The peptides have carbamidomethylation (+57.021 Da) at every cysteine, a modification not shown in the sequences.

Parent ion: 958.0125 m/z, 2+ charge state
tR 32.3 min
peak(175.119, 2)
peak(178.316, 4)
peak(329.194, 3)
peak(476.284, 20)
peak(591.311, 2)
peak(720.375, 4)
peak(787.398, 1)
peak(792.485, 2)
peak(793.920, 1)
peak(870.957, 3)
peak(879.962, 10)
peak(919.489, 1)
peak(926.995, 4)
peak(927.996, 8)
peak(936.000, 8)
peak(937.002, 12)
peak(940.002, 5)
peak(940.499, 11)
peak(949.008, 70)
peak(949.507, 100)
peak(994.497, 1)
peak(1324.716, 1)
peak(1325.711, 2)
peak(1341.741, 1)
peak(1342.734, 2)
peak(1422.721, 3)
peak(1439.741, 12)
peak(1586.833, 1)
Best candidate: TARPPLREQQFN(deam)STIR
Est. probability: 90%
Molecular formula: C82H135N27O26; Matched intensity: 77%; Residues the ladder does not order: T1-R3, P4-R7, Q9-F11, S13-I15
Peak annotations: y1 = 175.119; b3 = 329.194; y4 = 476.284; y5 = 591.311; b12^2+ = 720.375; b7 = 792.485; y13^2+ = 793.920; b15^2+ = 870.957; precursor-H2O^2+ = 949.008; precursor-NH3^2+ = 949.507; y8 = 994.497; b11 = 1324.716; b11 isotope = 1325.711; b12-NH3 = 1422.721; b12 = 1439.741; y13 = 1586.833

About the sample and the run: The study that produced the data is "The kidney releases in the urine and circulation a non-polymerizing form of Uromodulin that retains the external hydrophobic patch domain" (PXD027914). The sample was prepared from Homo sapiens. Recorded for this sample: method: Orbitrap Fusion Lumos, trypsin digest, EThcD. The protein sample was treated with trypsin for digestion. Peptide fragmentation: HCD.